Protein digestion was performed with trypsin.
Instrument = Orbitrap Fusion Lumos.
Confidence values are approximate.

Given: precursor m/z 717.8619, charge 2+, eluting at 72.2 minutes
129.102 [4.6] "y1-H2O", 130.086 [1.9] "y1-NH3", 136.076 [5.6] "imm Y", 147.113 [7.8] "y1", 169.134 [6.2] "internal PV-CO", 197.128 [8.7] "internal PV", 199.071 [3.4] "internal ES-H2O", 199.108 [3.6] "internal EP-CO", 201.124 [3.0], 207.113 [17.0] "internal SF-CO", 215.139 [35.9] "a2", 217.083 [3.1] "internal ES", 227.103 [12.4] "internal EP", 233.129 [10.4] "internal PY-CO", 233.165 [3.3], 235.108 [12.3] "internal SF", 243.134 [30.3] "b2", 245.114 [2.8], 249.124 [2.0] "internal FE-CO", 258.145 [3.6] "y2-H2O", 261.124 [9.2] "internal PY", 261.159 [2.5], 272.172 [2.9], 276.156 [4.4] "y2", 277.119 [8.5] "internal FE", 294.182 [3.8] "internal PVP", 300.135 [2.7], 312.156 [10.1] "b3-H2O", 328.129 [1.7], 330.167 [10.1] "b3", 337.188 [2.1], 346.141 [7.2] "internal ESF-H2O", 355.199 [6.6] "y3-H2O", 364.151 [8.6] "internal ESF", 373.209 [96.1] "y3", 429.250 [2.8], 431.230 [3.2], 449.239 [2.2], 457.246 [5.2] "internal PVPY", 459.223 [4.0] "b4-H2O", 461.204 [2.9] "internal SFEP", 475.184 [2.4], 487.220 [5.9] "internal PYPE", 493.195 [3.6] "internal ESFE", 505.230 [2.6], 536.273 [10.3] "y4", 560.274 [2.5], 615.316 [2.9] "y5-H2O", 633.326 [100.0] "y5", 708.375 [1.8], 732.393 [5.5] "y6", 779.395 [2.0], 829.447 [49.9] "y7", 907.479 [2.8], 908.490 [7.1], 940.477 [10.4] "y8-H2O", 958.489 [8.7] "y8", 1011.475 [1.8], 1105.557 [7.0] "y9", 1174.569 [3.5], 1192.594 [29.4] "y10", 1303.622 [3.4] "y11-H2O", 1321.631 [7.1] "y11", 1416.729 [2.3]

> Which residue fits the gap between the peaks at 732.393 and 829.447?
The spacing of 97.054 matches proline (P), whose residue mass is 97.053.

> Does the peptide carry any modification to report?
No, none to report.

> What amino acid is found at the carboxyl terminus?
K = lysine.

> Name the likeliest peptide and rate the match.
IESFEPVPYPEK [near certain]

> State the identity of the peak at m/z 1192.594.
m/z 1192.594 is y10: the last 10 residues (SFEPVPYPEK), charge 1+.